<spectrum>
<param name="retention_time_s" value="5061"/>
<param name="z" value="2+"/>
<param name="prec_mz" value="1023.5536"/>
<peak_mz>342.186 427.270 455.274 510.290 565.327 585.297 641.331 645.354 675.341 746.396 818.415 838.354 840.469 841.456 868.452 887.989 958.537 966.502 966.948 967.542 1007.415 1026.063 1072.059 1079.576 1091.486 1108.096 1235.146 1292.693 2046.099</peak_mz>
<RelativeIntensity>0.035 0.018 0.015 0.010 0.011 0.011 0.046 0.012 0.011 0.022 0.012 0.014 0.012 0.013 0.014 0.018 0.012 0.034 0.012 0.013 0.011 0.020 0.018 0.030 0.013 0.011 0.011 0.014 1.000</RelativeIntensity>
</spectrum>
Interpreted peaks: 645.35: y5; 746.40: y6; 966.50: y8; 1079.58: y9; 1292.69: y11; 342.19: b3; 455.27: b4; 641.33: b6; 868.45: b8; 967.54: b9; 840.47: a8; 2046.10: precursor
Top hit: MPILGEINVIGYTLEEVR
Reliability: 0.99
Modifications: none
Calculated mass: 2045.0867 Da
Share of listed intensity explained: 85%
Cleavages seen: 9 of 17
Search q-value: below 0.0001
Precursor neutral mass: 2045.093 Da
Residues the ladder does not order: M1-I3, G5-E6, G11-Y12, L14-R18

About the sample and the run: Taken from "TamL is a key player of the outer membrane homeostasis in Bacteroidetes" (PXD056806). The sample was prepared from Flavobacterium johnsoniae. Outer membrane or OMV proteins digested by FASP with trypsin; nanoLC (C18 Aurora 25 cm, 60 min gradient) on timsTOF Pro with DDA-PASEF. Sample details: medium: CYE medium. Proteolysis: trypsin. Instrument | timsTOF Pro.